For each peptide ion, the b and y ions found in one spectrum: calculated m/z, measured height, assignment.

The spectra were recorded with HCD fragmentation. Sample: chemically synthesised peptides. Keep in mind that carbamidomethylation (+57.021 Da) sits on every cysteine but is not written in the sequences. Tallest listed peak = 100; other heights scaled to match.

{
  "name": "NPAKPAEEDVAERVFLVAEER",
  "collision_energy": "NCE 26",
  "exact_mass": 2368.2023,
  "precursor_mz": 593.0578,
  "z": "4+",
  "ms2": [[175.119, 5, "y1"], [212.103, 7, "b2"], [217.106, 1, "y3(2+)"], [252.624, 7, "y4(2+)"], [283.140, 4, "b3"], [302.158, 11, "y5(2+)"], [304.162, 11, "y2"], [354.687, 4, "b7(2+)"], [358.701, 3, "y6(2+)"], [411.235, 1, "b4"], [419.209, 6, "b8(2+)"], [433.204, 15, "y3"], [469.900, 2, "b13(3+)"], [473.265, 2, "y12(3+)"], [476.722, 15, "b9(2+)"], [502.923, 5, "b14(3+)"], [504.241, 54, "y4"], [526.256, 4, "b10(2+)"], [551.946, 7, "b15(3+)"], [554.621, 1, "y14(3+)"], [559.819, 5, "y9(2+)"], [561.775, 3, "b11(2+)"], [589.641, 3, "b16(3+)"], [597.635, 2, "y15(3+)"], [603.310, 33, "y5"], [624.341, 20, "y10(2+)"], [646.342, 3, "b18(3+)"], [653.665, 32, "y17(3+)"], [659.859, 100, "y11(2+)"], [696.364, 12, "y18(3+)"], [704.347, 3, "b13(2+)"], [708.367, 5, "b7"], [709.394, 30, "y12(2+)"], [716.394, 11, "y6"], [720.043, 16, "y19(3+)"], [752.394, 23, "y20(3+)"], [753.881, 11, "b14(2+)"], [766.907, 30, "y13(2+)"], [827.415, 16, "b15(2+)"], [831.428, 15, "y14(2+)"], [837.410, 3, "b8"], [863.462, 2, "y7"], [883.957, 15, "b16(2+)"], [895.950, 2, "y15(2+)"], [933.491, 2, "b17(2+)"], [952.437, 7, "b9"], [979.995, 10, "y17(2+)"]]
}

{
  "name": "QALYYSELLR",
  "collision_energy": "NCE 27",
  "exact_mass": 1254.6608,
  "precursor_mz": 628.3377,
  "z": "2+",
  "ms2": [[175.119, 7, "y1"], [200.103, 29, "b2"], [288.203, 5, "y2"], [313.187, 32, "b3"], [390.716, 2, "y6(2+)"], [401.287, 9, "y3"], [472.248, 6, "y7(2+)"], [476.250, 4, "b4"], [528.790, 2, "y8(2+)"], [530.330, 9, "y4"], [617.362, 69, "y5"], [780.425, 100, "y6"], [943.488, 67, "y7"], [1056.572, 50, "y8"], [1127.609, 7, "y9"]]
}

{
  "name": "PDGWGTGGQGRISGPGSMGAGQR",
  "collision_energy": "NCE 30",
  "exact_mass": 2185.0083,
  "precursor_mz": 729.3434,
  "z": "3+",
  "ms2": [[175.119, 4, "y1"], [213.087, 14, "b2"], [270.108, 19, "b3"], [430.706, 2, "y9(2+)"], [456.188, 9, "b4"], [488.258, 4, "y5"], [513.209, 5, "b5"], [535.244, 4, "b11(2+)"], [619.298, 3, "y6"], [637.325, 2, "y13(2+)"], [665.836, 8, "y14(2+)"], [729.865, 45, "y15(2+)"], [758.376, 7, "y16(2+)"], [763.352, 4, "y8"], [786.887, 37, "y17(2+)"], [837.410, 30, "y18(2+)"], [860.404, 3, "y9"], [865.921, 100, "y19(2+)"], [917.426, 4, "y10"], [958.961, 17, "y20(2+)"], [987.472, 50, "y21(2+)"], [1004.458, 6, "y11"], [1044.985, 38, "y22(2+)"]]
}

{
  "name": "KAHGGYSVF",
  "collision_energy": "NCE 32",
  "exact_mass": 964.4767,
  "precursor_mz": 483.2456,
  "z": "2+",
  "ms2": [[166.086, 100, "y1"], [200.139, 3, "b2"], [226.124, 1, "b5(2+)"], [265.155, 11, "y2"], [307.656, 3, "b6(2+)"], [351.172, 28, "b7(2+)"], [394.220, 3, "b4"], [400.706, 10, "b8(2+)"], [419.198, 1, "y8(2+)"], [451.241, 3, "b5"], [614.305, 14, "b6"], [629.293, 1, "y6"], [701.337, 63, "b7"], [766.352, 2, "y7"], [800.405, 38, "b8"], [837.389, 1, "y8"]]
}

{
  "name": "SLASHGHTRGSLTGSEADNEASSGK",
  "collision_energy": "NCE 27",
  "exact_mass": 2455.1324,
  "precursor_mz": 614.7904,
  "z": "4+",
  "ms2": [[147.113, 17, "y1"], [201.123, 14, "b2"], [204.134, 21, "y2"], [291.166, 13, "y3"], [378.198, 22, "y4"], [404.178, 15, "y8(2+)"], [449.235, 55, "y5"], [526.925, 15, "b16(3+)"], [578.278, 35, "y6"], [588.947, 17, "b18(3+)"], [681.847, 27, "b14(2+)"], [692.321, 28, "y7"], [725.363, 38, "b15(2+)"], [789.885, 100, "b16(2+)"], [790.374, 78, "y24(3+)"], [807.348, 41, "y8"], [825.403, 31, "b17(2+)"], [878.385, 29, "y9"], [882.917, 24, "b18(2+)"], [939.938, 17, "b19(2+)"]]
}

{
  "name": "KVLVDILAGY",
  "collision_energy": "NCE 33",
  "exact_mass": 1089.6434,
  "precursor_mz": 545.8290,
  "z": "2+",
  "ms2": [[182.081, 100, "y1"], [228.171, 2, "b2"], [239.103, 94, "y2"], [278.179, 1, "b5(2+)"], [310.140, 16, "y3"], [334.721, 1, "b6(2+)"], [341.255, 7, "b3"], [391.263, 4, "b7(2+)"], [423.224, 4, "y4"], [426.781, 1, "b8(2+)"], [440.323, 9, "b4"], [455.292, 1, "b9(2+)"], [536.308, 1, "y5"], [555.350, 13, "b5"], [668.434, 37, "b6"], [781.518, 23, "b7"], [852.555, 13, "b8"], [909.577, 8, "b9"]]
}